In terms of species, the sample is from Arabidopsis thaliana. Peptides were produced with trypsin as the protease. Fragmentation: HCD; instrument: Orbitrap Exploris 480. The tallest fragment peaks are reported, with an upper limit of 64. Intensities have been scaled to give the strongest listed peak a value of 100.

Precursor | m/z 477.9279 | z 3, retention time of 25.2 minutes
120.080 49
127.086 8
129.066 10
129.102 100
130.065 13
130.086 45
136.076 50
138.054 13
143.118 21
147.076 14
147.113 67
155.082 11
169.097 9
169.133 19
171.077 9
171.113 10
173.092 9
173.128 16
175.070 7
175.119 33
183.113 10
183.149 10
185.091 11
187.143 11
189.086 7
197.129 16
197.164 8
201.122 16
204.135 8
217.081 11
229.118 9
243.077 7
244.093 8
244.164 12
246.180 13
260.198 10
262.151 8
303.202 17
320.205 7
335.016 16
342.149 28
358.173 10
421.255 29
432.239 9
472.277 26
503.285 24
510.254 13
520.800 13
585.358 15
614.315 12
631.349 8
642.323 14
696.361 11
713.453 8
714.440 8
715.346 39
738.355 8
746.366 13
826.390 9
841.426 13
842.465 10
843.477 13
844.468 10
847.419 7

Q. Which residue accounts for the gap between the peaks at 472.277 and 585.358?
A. A residue mass of 113.084, that of leucine or isoleucine (L/I), matches the observed gap of 113.081.

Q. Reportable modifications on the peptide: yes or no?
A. No, there is none to report.

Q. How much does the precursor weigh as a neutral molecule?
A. Take the m/z, subtract 1.00728, multiply what remains by 3, and you get 1430.762 Da.

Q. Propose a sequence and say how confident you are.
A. KTELLTDQAEGVK 99%

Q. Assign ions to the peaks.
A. 129.102 = y(1)-H2O, 130.086 = y(1)-NH3, 147.113 = y(1), 246.180 = y(2), 303.202 = y(3), 432.239 = y(4), 472.277 = b(4), 503.285 = y(5), 585.358 = b(5), 614.315 = y(6)-NH3, 631.349 = y(6), 746.366 = y(7), 847.419 = y(8)

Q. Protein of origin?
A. Protein STRICTOSIDINE SYNTHASE-LIKE 5 (SSL5, Q9CAZ7), residues 144 to 156 (shared; other genes: 1).